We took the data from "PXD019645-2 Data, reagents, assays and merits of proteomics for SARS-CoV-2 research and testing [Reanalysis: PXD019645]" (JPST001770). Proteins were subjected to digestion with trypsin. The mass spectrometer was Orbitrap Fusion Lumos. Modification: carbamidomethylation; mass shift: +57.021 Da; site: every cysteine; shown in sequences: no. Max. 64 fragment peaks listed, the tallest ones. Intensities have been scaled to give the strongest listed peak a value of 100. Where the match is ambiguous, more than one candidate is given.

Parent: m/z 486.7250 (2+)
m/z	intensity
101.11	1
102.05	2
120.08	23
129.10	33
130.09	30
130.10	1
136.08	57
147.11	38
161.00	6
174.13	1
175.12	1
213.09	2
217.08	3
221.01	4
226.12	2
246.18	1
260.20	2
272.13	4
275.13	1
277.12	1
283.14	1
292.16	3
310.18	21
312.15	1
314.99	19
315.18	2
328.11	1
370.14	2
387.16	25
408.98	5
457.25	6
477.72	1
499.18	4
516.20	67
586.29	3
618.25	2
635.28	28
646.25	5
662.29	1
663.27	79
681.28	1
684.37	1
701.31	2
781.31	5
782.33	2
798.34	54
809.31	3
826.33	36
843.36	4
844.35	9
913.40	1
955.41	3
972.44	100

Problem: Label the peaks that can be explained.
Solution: y(1) +K at 147.11, y(2) +Y at 310.18, y(4) +EF at 586.29, y(5) +D at 701.31, b(2) +RD at 272.13, b(3) +D at 387.16, b(4) +E at 516.20, b(5) +F at 663.27, b(6) +Y at 826.33, y(1)-H2O at 129.10, y(1)-NH3 at 130.09, y(2)-H2O at 292.16, b(3)-NH3 at 370.14, b(4)-NH3 at 499.18, b(5)-NH3 at 646.25, b(6)-NH3 at 809.31, a(5) at 635.28, a(6) at 798.34, precursor-H2O++ at 477.72, precursor at 972.44, EF internal at 277.12, immonium K at 101.11, immonium E at 102.05, immonium F at 120.08, immonium Y at 136.08, y(1)-H2O iso1 at 130.10

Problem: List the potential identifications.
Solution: RDDEFYK
Certainty: 0.99

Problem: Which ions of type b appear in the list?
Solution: b2, b3, b4, b5 and b6.

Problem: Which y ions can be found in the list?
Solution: y1, y2, y4 and y5.

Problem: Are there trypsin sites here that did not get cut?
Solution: Count: 1. Location: after R1.